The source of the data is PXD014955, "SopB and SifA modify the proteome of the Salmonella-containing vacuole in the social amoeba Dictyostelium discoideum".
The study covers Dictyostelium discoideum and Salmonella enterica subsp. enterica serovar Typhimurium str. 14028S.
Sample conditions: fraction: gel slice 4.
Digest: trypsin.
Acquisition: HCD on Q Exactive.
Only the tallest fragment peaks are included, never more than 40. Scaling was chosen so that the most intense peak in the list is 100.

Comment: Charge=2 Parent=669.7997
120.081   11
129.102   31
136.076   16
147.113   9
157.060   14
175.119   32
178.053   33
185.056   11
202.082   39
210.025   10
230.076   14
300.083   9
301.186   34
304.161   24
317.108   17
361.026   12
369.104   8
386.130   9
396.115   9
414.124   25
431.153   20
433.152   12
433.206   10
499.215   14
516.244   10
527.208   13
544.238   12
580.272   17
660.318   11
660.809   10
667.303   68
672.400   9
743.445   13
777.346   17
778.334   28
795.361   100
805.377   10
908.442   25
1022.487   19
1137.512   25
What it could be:
1. SNDNIQSFEER	near certain, 99%
Formula: C54H83N17O23 | Calculated mass: 1337.5848 Da | Precursor mass error: +0.1 ppm | Share of listed intensity explained: 67% | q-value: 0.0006 | Protein's organism: Dictyostelium discoideum | Neutral mass: 1337.585 Da | Order not fixed by the main ion series: S1-N2
Assignments: [(120.08, "immonium F"), (175.12, "y1"), (185.06, "b2-NH3"), (202.08, "b2"), (230.08, "internal ND"), (300.08, "b3-NH3"), (304.16, "y2"), (317.11, "b3"), (414.12, "b4-NH3"), (431.15, "b4"), (433.21, "y3"), (516.24, "a5"), (527.21, "b5-NH3"), (544.24, "b5"), (580.27, "y4"), (667.30, "y5"), (777.35, "y6-H2O"), (778.33, "y6-NH3"), (795.36, "y6"), (908.44, "y7"), (1022.49, "y8"), (1137.51, "y9")]